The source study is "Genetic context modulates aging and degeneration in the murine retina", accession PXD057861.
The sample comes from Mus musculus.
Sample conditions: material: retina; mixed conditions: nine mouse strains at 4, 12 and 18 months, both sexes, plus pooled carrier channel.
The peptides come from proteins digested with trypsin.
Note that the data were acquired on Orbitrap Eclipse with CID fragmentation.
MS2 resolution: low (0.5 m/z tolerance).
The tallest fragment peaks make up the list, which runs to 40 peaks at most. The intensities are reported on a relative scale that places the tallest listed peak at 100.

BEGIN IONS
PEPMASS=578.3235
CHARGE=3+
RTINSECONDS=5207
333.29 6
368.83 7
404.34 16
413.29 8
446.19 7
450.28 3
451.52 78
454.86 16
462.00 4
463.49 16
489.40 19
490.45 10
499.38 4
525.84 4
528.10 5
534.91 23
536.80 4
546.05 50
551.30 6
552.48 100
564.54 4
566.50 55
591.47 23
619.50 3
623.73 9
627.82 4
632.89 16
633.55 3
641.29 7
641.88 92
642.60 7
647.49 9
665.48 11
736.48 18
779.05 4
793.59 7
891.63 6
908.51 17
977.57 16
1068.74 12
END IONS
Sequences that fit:
* [TMTpro]-FNGLGDC[Carbamidomethyl]LTK[TMTpro] [secure]
Calculated mass: 1731.9475 Da | Share of listed intensity explained: 57% | Backbone bonds with an ion: 7 of 9 | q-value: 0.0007 | Species: Mus musculus | Specificity: one end was not made by the enzyme | Order not fixed by the main ion series: F1-N2, G3-L4
Peak assignments: 333.29: y3(2+), 413.29: y4(2+), 451.52: y1, 454.86: b6(2+), 462.00: y5-18(2+), 499.38: y6(2+), 525.84: b7-18(2+), 534.91: b7(2+), 552.48: y2, 566.50: b2, 591.47: b8(2+), 647.49: y3-18, 665.48: y3, 736.48: b4, 793.59: b5, 891.63: b6-17, 908.51: b6, 1068.74: b7